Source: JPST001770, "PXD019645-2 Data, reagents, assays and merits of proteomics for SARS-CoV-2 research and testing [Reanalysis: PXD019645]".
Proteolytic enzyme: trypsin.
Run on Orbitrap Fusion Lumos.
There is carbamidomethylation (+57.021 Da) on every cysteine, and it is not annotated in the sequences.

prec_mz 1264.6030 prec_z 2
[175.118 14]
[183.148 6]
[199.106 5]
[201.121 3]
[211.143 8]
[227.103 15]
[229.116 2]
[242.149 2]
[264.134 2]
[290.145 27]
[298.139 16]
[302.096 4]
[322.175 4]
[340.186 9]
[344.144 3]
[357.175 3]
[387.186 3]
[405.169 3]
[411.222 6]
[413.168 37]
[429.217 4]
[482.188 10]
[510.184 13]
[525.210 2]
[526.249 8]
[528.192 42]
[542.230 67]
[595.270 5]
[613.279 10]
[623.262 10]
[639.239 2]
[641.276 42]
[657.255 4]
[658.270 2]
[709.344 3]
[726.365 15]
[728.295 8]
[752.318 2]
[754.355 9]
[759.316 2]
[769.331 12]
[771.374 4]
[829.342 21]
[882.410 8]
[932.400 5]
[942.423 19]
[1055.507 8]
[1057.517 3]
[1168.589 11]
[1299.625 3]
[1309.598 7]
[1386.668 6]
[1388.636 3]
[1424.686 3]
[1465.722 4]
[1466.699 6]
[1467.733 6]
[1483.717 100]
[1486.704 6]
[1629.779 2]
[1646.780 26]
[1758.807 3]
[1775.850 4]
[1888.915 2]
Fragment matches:
- 175.118: y1+
- 183.148: a2+
- 199.106: int PE-CO
- 201.121: int DI-CO
- 211.143: b2+
- 227.103: int PE
- 229.116: int DI
- 242.149: int IQ
- 290.145: y2+
- 298.139: int PEA
- 302.096: int ADD
- 322.175: b3-H2O+
- 340.186: b3+
- 344.144: int DDI
- 357.175: int DIQ
- 405.169: y3+
- 411.222: b4+
- 413.168: int PEAD
- 429.217: int PSML
- 526.249: b5+
- 528.192: int PEADD
- 542.230: y4+
- 613.279: a6+
- 623.262: b6-H2O+
- 639.239: y5-H2O+
- 641.276: b6+
- 657.255: y5+
- 726.365: a7+
- 728.295: y6+
- 754.355: b7+
- 829.342: y7+
- 882.410: b8+
- 942.423: y8+
- 1055.507: y9+
- 1168.589: y10+
- 1299.625: y11+
- 1386.668: y12+
- 1466.699: y13-NH3+
- 1483.717: y13+
- 1646.780: y14+
Assignment: LPEADDIQYPSMLLLTADHDDR
Conf.: 0.99
Mass error: +0.5 ppm
Intensity explained: 85%
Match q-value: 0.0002
Observed mass: 2527.191 Da
Residues the ladder does not order: L1-P2